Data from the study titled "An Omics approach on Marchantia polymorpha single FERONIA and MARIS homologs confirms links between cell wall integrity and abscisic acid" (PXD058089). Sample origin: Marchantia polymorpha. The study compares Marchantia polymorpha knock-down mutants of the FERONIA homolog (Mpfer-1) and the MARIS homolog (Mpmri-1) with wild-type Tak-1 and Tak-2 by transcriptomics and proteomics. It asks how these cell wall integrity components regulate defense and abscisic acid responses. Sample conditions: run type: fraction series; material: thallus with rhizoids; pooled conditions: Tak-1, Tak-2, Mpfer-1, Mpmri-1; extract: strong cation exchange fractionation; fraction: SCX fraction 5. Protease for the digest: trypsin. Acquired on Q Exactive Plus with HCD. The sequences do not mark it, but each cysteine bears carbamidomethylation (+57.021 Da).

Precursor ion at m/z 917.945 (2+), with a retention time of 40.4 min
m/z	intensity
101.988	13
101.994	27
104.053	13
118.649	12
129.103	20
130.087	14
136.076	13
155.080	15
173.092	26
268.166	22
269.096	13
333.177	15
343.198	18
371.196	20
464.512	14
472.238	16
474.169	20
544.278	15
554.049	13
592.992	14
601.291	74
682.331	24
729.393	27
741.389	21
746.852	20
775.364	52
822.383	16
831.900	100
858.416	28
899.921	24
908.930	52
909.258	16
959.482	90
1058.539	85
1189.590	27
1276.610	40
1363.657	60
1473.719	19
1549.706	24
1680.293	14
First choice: ATLGESSMVTEKGPNGEK
Confidence: 99%
Theoretical neutral mass: 1833.8778 Da
What each peak is:
101.988	13	unknown
101.994	27	unknown
104.053	13	imm. M
118.649	12	unknown
129.103	20	y1-H2O
130.087	14	y1-NH3
136.076	13	unknown
155.080	15	b2-H2O
173.092	26	b2
268.166	22	b3-H2O
269.096	13	unknown
333.177	15	y3
343.198	18	b4
371.196	20	unknown
464.512	14	unknown
472.238	16	b5
474.169	20	unknown
544.278	15	y5
554.049	13	unknown
592.992	14	unknown
601.291	74	y6
682.331	24	y13++
729.393	27	y7
741.389	21	unknown
746.852	20	y14++
775.364	52	y15++
822.383	16	unknown
831.900	100	y16++
858.416	28	y8
899.921	24	unknown
908.930	52	p-H2O++
909.258	16	unknown
959.482	90	y9
1058.539	85	y10
1189.590	27	y11
1276.610	40	y12
1363.657	60	y13
1473.719	19	unknown
1549.706	24	y15
1680.293	14	unknown